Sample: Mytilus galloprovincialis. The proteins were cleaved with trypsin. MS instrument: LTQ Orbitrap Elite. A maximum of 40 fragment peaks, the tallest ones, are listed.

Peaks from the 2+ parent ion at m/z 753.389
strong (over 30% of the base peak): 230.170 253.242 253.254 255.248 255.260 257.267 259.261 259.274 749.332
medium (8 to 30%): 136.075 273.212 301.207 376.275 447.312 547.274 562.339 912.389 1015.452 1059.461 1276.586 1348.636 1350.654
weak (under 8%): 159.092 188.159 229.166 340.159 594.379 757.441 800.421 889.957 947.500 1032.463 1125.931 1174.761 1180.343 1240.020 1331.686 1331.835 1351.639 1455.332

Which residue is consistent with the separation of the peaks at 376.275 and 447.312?
Observed difference: 71.037. Matching residue: alanine (A). Residue mass: 71.037.

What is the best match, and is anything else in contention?
[+229.1629]-AMDSDYFAK[+229.1629] (secure, 99%)

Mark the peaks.
| m/z | ion |
|---|---|
| 376.275 | y_1 |
| 447.312 | y_2 |
| 594.379 | y_3 |
| 757.441 | y_4 |
| 301.207 | b_1 |
| 547.274 | b_3 |
| 749.332 | b_5 |
| 912.389 | b_6 |
| 1059.461 | b_7 |
| 273.212 | a_1 |
| 136.075 | imm(Y) |
| 230.170 | whole tag |

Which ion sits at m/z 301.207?
The peak at m/z 301.207 belongs to b_1, i.e. the first residue (A), charge 1+.

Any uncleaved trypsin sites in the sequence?
No missed sites.

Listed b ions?
b1, b3, b5, b6 and b7.

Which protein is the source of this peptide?
acetyl-CoA C-acyltransferase (MGAL_10B049419, A0A8B6C1E9), residues 148 to 156.